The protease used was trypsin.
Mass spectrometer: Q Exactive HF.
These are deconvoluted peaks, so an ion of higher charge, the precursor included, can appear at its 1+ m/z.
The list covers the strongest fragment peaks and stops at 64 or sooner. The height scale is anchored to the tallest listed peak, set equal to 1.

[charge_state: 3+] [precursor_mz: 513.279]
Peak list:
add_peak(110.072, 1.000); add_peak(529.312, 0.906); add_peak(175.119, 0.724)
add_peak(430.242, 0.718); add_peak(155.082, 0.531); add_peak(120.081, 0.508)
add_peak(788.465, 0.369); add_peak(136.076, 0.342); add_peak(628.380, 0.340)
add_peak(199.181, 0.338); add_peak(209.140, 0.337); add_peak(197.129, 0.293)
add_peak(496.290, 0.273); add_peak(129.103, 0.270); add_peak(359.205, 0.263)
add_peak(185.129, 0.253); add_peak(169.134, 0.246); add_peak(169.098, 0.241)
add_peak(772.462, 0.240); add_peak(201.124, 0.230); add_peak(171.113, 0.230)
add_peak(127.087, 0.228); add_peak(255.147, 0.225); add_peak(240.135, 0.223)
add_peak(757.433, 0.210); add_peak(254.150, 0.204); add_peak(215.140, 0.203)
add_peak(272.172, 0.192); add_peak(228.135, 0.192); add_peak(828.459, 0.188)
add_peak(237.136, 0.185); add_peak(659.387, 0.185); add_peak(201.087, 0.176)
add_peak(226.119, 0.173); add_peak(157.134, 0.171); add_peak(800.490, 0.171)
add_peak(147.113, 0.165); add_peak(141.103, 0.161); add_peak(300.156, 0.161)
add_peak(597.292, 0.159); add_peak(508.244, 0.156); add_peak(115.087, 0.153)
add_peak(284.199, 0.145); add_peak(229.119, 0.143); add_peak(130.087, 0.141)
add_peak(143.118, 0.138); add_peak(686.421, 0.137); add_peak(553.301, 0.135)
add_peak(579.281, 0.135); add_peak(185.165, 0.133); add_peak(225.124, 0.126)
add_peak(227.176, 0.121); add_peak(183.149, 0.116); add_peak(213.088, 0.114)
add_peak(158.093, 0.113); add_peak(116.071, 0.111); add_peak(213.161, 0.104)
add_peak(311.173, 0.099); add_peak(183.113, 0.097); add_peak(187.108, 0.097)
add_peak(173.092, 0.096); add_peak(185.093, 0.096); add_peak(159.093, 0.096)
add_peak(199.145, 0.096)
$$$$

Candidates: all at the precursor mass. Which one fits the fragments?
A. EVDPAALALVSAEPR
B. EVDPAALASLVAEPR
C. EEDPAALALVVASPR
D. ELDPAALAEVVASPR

(D)
A count of matched b and y ions gives 3 for A, 3 for B, 6 for C and 9 for D.

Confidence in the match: 99%
Labelled peaks:
175.119,y1 +R
272.172,y2 +P
359.205,y3 +S
430.242,y4 +A
529.312,y5 +V
628.380,y6 +V
757.433,y7 +E
828.459,y8 +A
597.292,b6
158.093,y1-17
255.147,y2-17
225.124,b2-18
508.244,b5-18
579.281,b6-18
215.140,a2
240.135,int. PAA
300.156,int. AEV
553.301,int. PAALAE